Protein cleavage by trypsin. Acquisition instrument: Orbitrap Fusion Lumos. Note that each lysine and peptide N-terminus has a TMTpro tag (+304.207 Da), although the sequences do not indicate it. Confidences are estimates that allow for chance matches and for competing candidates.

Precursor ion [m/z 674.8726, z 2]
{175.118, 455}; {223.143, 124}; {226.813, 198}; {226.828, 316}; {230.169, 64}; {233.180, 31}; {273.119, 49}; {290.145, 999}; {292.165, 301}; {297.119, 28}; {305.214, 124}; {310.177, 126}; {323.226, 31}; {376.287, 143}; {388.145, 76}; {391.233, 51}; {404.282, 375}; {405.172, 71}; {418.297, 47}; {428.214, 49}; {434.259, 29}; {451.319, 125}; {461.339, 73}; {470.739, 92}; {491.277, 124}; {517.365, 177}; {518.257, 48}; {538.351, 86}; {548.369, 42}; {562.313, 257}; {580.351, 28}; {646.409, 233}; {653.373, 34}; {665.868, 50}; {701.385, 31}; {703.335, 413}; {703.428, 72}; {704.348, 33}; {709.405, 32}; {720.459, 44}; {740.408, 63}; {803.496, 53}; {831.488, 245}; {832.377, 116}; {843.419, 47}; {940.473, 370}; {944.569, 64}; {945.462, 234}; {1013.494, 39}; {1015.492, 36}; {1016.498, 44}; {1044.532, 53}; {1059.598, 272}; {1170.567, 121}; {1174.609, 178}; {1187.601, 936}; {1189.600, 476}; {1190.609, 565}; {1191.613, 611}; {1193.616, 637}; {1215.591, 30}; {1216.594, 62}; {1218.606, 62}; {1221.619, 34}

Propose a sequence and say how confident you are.
VLEGQIDDR (confidence 99%)

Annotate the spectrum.
175.118  y1+
273.119  y2-NH3+
290.145  y2+
305.214  intact tag
376.287  a1+
388.145  y3-NH3+
404.282  b1+
405.172  y3+
428.214  internal LEGQ
517.365  b2+
518.257  y4+
646.409  b3+
665.868  parent-H2O++
703.335  y6+
703.428  b4+
803.496  a5+
831.488  b5+
832.377  y7+
944.569  b6+
945.462  y8+
1059.598  b7+

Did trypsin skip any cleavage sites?
None.

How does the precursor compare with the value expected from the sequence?
Against the calculated m/z of 674.8732, the error is -0.9 ppm.

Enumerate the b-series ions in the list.
b1, b2, b3, b4, b5, b6 and b7.